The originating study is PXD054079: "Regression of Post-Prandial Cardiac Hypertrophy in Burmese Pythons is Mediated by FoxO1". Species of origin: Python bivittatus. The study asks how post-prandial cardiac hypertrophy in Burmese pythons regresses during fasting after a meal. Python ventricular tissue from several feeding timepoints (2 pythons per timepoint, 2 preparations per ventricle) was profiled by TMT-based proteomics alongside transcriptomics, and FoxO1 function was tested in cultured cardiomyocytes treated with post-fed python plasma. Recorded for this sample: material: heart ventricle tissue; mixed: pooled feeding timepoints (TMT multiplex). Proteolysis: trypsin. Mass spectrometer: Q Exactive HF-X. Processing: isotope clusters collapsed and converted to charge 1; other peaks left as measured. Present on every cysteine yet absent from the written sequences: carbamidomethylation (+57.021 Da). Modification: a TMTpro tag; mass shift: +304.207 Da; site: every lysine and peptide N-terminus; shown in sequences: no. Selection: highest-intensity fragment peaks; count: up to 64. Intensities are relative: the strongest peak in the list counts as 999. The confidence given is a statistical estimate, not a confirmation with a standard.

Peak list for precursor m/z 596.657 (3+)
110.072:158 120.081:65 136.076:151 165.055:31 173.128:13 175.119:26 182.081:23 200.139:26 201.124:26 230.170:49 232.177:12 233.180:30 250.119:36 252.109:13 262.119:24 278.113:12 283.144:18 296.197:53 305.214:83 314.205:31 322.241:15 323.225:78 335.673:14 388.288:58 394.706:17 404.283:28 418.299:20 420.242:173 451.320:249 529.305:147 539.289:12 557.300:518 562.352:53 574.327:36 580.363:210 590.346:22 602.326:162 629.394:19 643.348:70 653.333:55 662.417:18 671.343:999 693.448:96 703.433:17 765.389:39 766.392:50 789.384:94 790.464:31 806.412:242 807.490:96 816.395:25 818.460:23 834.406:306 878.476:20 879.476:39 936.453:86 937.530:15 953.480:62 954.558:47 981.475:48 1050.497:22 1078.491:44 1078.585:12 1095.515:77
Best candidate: DHNYFNLEK - very high, 99%
Modifications: only the fixed ones
Monoisotopic mass: 1786.9499 Da
Matched intensity: 77%
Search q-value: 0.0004
Fragment ions:
110.072 158 Imm-H
120.081 65 Imm-F
136.076 151 Imm-Y
165.055 31 unassigned
173.128 13 unassigned
175.119 26 unassigned
182.081 23 unassigned
200.139 26 unassigned
201.124 26 unassigned
230.170 49 unassigned
232.177 12 unassigned
233.180 30 unassigned
250.119 36 int. NY-CO
252.109 13 int. HN
262.119 24 int. FN
278.113 12 int. NY
283.144 18 unassigned
296.197 53 unassigned
305.214 83 whole tag
314.205 31 unassigned
322.241 15 unassigned
323.225 78 unassigned
335.673 14 unassigned
388.288 58 unassigned
394.706 17 unassigned
404.283 28 unassigned
418.299 20 unassigned
420.242 173 b1
451.320 249 y1
529.305 147 a2
539.289 12 b2-H2O
557.300 518 b2
562.352 53 y2-H2O
574.327 36 unassigned
580.363 210 y2
590.346 22 unassigned
602.326 162 unassigned
629.394 19 unassigned
643.348 70 a3
653.333 55 b3-H2O
662.417 18 unassigned
671.343 999 b3
693.448 96 y3
703.433 17 unassigned
765.389 39 unassigned
766.392 50 unassigned
789.384 94 unassigned
790.464 31 y4-NH3
806.412 242 a4
807.490 96 y4
816.395 25 b4-H2O
818.460 23 unassigned
834.406 306 b4
878.476 20 unassigned
879.476 39 unassigned
936.453 86 unassigned
937.530 15 y5-NH3
953.480 62 a5
954.558 47 y5
981.475 48 b5
1050.497 22 unassigned
1078.491 44 b6-NH3
1078.585 12 unassigned
1095.515 77 b6